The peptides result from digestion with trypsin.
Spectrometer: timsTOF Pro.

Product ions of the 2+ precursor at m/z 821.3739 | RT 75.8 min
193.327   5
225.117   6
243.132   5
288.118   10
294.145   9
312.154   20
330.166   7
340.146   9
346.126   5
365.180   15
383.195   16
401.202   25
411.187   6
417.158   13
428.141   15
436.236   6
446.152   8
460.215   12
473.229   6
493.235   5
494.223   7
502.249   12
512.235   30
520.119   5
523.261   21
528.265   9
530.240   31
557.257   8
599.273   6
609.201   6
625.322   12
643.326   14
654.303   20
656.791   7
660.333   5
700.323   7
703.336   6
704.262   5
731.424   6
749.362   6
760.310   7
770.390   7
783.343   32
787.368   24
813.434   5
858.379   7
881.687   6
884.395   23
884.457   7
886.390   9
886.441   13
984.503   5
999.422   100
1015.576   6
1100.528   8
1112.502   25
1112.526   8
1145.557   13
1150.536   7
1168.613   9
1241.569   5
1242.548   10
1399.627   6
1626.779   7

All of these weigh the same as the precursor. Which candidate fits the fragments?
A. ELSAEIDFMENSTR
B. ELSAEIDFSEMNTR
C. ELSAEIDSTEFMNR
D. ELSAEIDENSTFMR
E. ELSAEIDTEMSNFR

E fits best. For the b and y ions, the match counts are 12 for A, 12 for B, 12 for C, 12 for D and 16 for E.

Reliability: near certain
Annotated peaks: 243.132: b2, 288.118: int. SAE, 312.154: b3-H2O, 330.166: b3, 346.126: int. DTE, 383.195: b4-H2O, 401.202: b4, 436.236: y3, 502.249: a5, 512.235: b5-H2O, 523.261: y4, 530.240: b5, 625.322: b6-H2O, 643.326: b6, 654.303: y5, 656.791: y11²⁺, 700.323: y12²⁺, 783.343: y6, 884.395: y7, 999.422: y8, 1112.502: y9, 1241.569: y10, 1399.627: y12